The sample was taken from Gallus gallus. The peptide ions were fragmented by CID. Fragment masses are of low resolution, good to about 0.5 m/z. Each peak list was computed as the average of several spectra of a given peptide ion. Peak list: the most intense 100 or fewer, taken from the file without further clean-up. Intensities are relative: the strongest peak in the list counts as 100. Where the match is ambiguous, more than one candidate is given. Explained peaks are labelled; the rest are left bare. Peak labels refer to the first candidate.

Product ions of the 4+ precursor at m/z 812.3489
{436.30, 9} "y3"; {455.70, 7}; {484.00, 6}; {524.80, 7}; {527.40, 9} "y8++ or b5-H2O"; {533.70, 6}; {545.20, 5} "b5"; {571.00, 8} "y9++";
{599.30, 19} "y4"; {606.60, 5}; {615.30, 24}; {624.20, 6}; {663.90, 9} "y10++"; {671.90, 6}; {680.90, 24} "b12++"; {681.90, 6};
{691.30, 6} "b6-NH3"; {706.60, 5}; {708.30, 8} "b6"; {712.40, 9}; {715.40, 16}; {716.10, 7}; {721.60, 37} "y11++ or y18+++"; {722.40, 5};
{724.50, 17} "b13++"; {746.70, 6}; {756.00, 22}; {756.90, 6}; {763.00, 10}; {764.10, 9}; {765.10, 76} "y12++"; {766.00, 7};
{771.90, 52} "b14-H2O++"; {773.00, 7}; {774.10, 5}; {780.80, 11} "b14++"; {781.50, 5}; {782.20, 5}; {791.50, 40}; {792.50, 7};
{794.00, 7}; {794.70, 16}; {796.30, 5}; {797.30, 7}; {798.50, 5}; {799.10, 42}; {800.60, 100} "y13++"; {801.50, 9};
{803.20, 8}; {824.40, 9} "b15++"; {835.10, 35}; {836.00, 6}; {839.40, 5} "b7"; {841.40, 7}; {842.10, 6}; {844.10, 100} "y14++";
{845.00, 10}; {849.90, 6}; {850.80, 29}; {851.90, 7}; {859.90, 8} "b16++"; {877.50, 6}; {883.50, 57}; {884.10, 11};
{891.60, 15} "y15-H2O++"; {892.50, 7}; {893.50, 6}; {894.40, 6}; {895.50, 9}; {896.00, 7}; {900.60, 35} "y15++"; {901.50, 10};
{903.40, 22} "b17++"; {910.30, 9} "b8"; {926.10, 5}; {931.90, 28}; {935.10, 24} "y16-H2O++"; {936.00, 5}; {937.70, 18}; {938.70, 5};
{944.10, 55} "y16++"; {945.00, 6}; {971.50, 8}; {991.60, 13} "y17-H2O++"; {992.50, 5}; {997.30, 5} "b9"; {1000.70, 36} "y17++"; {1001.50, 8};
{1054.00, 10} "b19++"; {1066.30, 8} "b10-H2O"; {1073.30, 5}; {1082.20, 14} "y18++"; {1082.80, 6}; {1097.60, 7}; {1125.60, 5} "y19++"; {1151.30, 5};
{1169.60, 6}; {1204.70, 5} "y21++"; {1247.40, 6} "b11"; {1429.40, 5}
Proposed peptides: {"QSNSQYMASSYLSLSASDWSSHETYTC[Carbamidomethyl]R": "confident, 98%"}
PTMs: carbamidomethylation on C27
Calculated monoisotopic mass: 3245.3666 Da
Backbone bonds with an ion: 17 of 27
Protein: Ig lambda chain C region (P20763)
Location: 59-86
Residues whose order the peaks leave open: Q1-Q5, S20-T24, T26-R28